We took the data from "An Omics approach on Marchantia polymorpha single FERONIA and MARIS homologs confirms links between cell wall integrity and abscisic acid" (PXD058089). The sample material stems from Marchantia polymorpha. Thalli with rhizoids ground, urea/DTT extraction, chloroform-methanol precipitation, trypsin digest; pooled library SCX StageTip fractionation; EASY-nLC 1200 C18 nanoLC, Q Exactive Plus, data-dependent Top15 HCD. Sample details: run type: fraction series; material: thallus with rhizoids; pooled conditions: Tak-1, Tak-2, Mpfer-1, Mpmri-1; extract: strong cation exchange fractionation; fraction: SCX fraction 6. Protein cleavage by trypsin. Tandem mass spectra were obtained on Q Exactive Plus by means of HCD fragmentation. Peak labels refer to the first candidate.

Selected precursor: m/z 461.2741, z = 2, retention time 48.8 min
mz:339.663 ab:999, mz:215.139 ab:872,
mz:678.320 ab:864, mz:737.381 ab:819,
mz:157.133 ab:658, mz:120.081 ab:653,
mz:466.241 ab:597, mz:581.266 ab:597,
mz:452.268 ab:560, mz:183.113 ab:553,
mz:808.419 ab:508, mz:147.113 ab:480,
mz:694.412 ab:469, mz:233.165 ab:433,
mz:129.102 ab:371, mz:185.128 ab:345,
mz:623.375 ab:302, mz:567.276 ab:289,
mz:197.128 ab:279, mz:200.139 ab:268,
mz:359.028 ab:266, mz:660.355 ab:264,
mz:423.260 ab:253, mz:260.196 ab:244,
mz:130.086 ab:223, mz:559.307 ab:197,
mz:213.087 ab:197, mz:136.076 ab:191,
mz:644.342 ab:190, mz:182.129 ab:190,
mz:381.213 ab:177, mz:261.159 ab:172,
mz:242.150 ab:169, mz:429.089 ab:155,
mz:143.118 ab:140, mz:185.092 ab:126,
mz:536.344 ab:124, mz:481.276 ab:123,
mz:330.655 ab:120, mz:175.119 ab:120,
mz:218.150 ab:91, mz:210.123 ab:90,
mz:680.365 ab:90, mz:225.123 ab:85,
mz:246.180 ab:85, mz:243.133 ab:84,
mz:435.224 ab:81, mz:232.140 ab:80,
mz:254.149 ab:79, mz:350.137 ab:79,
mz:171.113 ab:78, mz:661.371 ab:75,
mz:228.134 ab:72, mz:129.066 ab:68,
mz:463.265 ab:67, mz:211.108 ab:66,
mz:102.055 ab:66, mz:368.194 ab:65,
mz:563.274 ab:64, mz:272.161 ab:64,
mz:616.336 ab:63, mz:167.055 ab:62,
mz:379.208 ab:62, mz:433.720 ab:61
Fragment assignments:
147.113,y_1 +K
260.196,y_2 +L
423.260,y_3 +Y
536.344,y_4 +I
623.375,y_5 +S
694.412,y_6 +A
228.134,b_2 +QV
129.102,y_1-H2O
130.086,y_1-NH3
210.123,b_2-H2O
211.108,b_2-NH3
368.194,b_4-H2O
481.276,b_5-H2O
644.342,b_6-H2O
200.139,a_2
452.268,parent-H2O++
254.149,int. ASI-H2O
272.161,int. ASI
435.224,int. ASIY
136.076,Imm-Y
Putative peptide: QVASIYLK, 99%
Mods: none; Chemical formula: C43H72N10O12; Monoisotopic mass: 920.5331 Da; Intensity explained: 26%; Bonds covered: 6 of 7; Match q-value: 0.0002; Residues whose order the peaks leave open: Q1-V2
Probably co-isolated: LAGLGEYAK (2+, m/z 461.26): b_2 185.128, y_2 218.150, b_3 242.150, y_3 381.213, y_5 567.276, y_6 680.365, y_7 737.381, y_8 808.419